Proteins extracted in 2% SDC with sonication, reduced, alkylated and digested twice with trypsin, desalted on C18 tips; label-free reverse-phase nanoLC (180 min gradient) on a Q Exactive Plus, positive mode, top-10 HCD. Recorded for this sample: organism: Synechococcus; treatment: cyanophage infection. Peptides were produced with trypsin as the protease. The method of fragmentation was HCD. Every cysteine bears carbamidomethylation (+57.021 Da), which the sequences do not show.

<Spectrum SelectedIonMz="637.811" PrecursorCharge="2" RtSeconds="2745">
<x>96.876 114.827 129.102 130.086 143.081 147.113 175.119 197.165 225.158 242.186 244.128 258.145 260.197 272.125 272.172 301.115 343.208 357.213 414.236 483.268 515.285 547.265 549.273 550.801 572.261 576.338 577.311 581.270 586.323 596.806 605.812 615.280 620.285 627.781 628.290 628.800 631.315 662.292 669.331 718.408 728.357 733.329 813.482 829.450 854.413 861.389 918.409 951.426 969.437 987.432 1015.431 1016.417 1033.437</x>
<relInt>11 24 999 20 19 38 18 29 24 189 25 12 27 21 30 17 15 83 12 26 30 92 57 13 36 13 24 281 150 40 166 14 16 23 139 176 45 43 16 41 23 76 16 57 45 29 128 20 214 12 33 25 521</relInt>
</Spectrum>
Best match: IKN(deam)GQADGM(ox)APR 99%
Mods: deamidation on N3 and oxidation on M9
Calculated monoisotopic mass: 1273.6085 Da
Intensity explained: 56%
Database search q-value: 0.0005
Precursor neutral mass: 1273.607 Da
What each peak is:
1033.44 y10
581.27 y11++
969.44 y10-CH4SO
242.19 b2
628.80 parent-H2O++
605.81 parent-CH4SO++
918.41 y9
547.27 y5
357.21 b3
733.33 y7
549.27 y11-CH4SO++
854.41 y9-CH4SO
662.29 y6
572.26 y11-H2O++
1015.43 y10-H2O
272.17 y2
861.39 y8
483.27 y5-CH4SO
244.13 internal KN(deam)
1016.42 y10-NH3
225.16 b2-NH3
728.36 b7
175.12 y1
301.12 internal N(deam)GQ
669.33 y7-CH4SO
343.21 y3
414.24 b4